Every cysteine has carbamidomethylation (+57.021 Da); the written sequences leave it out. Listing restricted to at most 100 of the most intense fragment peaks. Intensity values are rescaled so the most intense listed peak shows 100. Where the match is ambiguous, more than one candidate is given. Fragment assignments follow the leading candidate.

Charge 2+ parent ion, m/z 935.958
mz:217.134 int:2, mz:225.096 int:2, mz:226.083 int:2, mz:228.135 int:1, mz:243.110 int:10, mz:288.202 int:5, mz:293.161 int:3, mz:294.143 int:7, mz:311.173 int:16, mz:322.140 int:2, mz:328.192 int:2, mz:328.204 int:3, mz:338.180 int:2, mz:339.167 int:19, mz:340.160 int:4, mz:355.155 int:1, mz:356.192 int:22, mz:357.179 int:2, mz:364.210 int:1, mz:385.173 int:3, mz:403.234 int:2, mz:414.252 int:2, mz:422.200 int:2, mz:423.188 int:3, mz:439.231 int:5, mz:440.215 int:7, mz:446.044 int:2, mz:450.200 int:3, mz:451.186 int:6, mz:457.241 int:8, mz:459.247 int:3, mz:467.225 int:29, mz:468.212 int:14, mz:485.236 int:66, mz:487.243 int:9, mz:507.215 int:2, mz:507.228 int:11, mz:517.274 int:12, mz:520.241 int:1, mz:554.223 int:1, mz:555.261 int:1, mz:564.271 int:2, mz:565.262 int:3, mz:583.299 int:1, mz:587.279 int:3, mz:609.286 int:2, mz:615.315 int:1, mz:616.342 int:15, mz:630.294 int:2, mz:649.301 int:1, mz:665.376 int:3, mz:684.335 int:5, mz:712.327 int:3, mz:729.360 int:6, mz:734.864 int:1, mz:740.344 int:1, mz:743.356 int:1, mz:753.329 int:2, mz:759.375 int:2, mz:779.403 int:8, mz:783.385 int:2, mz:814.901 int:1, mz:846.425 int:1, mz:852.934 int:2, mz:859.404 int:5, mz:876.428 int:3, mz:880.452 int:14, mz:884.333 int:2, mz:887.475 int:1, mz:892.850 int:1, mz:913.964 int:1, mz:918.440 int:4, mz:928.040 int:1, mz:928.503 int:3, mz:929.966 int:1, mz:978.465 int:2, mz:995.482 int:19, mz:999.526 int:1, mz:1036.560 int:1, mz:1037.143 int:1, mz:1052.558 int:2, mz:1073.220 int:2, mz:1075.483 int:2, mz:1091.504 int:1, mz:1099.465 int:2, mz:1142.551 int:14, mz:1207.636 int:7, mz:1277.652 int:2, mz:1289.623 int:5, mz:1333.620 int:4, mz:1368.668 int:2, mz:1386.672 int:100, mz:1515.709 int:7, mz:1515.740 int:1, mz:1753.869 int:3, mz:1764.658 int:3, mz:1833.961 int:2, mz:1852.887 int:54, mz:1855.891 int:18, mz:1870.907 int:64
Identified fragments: y2+ +LR = 288.20; y3+ +D = 403.23; y4+ +N = 517.27; y5+ +V = 616.34; y6+ +Y = 779.40; y7+ +T = 880.45; y8+ +D = 995.48; y9+ +F = 1142.55; y10+ +F = 1289.62; y11+ +P = 1386.67; y12+ +E = 1515.71; y13++ +L = 814.90; b2+ +QN = 243.11; b3+ +L = 356.19; b4+ +E = 485.24; b6+ +PF = 729.36; b7+ +F = 876.43; y8-NH3+ = 978.47; y11-H2O+ = 1368.67; b2-H2O+ = 225.10; b2-NH3+ = 226.08; b3-H2O+ = 338.18; b3-NH3+ = 339.17; b4-H2O+ = 467.23; b4-NH3+ = 468.21; b5-H2O+ = 564.27; b5-NH3+ = 565.26; b6-NH3+ = 712.33; b7-NH3+ = 859.40; b9-NH3+ = 1075.48; a4+ = 457.24; parent+ = 1870.91; internal-NL = 228.14; internal-NLE = 357.18; internal-PFFD = 507.23
Leading candidate: QNLEPFFDTYVNDLR
Confidence in the match: secure
Mods: none
Formula: C85H123N21O27
Theoretical neutral mass: 1869.8897 Da
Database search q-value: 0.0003

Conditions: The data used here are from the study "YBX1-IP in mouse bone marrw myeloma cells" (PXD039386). Taxonomy: Mus musculus. The sample: material: bone marrow myeloma cells; treatment: immunoprecipitation with anti-YBX1 antibody; extract: YBX1 immunoprecipitate, in-gel trypsin digest. The protein sample was treated with trypsin for digestion. Mass spectrometer Q Exactive HF, fragmentation CID.